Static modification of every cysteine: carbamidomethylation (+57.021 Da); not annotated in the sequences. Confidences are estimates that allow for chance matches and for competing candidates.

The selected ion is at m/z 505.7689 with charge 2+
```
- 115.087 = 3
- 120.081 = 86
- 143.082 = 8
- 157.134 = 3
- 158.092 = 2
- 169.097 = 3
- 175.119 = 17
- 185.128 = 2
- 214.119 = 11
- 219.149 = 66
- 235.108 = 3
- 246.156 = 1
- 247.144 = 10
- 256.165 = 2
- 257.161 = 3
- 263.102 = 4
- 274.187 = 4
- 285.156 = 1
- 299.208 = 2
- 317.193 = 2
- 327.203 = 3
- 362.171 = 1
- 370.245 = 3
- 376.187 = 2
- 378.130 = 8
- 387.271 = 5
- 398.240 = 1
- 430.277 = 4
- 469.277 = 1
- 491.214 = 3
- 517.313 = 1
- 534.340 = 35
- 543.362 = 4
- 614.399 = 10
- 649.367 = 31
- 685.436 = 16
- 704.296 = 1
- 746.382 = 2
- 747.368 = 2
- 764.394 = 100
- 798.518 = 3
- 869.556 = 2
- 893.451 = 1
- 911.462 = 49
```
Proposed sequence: VFDDFLVR, 99%
Calculated monoisotopic mass: 1009.5233 Da
Backbone bonds with an ion: 7 of 7
Order not fixed by the main ion series: none
Assignments: 175.119 -> y1, 274.187 -> y2, 387.271 -> y3, 534.340 -> y4, 649.367 -> y5, 764.394 -> y6, 911.462 -> y7, 247.144 -> b2, 362.171 -> b3, 158.092 -> y1-NH3, 257.161 -> y2-NH3, 370.245 -> y3-NH3, 517.313 -> y4-NH3, 746.382 -> y6-H2O, 747.368 -> y6-NH3, 893.451 -> y7-H2O, 219.149 -> a2, 235.108 -> int(FD-CO), 263.102 -> int(FD), 376.187 -> int(DFL), 378.130 -> int(FDD), 491.214 -> int(DDFL), 120.081 -> immonium F

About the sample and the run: This sample is of Nicotiana benthamiana origin. Conditions of this sample: material: leaf; extract: streptavidin-enriched biotinylated proteins; treatment: biotin labelling; method: Q Exactive HF, top7; pooled peak list. The proteins underwent trypsin digestion. The peak lists were processed by MaxQuant, which moves fragments of known charge to their 1+ m/z.